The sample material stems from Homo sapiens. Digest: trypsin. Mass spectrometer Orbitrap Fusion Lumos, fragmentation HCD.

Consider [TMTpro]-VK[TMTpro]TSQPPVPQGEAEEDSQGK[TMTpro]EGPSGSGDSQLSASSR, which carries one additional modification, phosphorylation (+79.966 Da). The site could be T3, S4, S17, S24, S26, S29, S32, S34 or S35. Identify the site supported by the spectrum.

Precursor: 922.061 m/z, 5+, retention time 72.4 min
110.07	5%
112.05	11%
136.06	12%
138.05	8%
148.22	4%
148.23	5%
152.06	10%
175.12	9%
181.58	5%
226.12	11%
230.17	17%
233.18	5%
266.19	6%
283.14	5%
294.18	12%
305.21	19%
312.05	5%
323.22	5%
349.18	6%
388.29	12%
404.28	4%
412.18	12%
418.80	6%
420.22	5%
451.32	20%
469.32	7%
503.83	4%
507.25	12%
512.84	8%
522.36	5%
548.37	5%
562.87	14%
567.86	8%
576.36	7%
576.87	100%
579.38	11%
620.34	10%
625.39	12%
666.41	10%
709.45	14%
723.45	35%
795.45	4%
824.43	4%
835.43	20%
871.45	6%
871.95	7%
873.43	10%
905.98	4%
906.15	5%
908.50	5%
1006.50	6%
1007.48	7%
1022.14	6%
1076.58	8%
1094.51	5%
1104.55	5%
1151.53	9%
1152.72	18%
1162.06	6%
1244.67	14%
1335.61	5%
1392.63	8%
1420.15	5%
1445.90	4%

S17 is the site: [TMTpro]-VK[TMTpro]TSQPPVPQGEAEEDS[Phospho]QGK[TMTpro]EGPSGSGDSQLSASSR. Ion(s) y14 at 1335.61 and y15 at 1392.63: match for S17, no match for S24. Evidence: y11 at 1094.51, y12 at 1151.53 and y15 at 1392.63. Fits S17. Does not fit S26. A modification at S17 accounts for y8 at 835.43, y12 at 1151.53 and y15 at 1392.63, whereas one at S29 does not.

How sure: near certain
Fragment ions:
175.12 y1
226.12 int QP
283.14 int PQG
294.18 int PPV
305.21 intact tag
349.18 y3
404.28 b1
412.18 int PQGE
418.80 b2 2+
420.22 y4
469.32 b3 2+
503.83 b4-H2O 2+
507.25 y5
512.84 b4 2+
567.86 b5-H2O 2+
576.87 b5 2+
620.34 y6
625.39 b6 2+
723.45 b8 2+
835.43 y8
1007.48 y10
1094.51 y11
1104.55 y20-H3PO4 2+
1151.53 y12
1152.72 b5
1162.06 y21-H3PO4 2+
1335.61 y14
1392.63 y15
1445.90 b8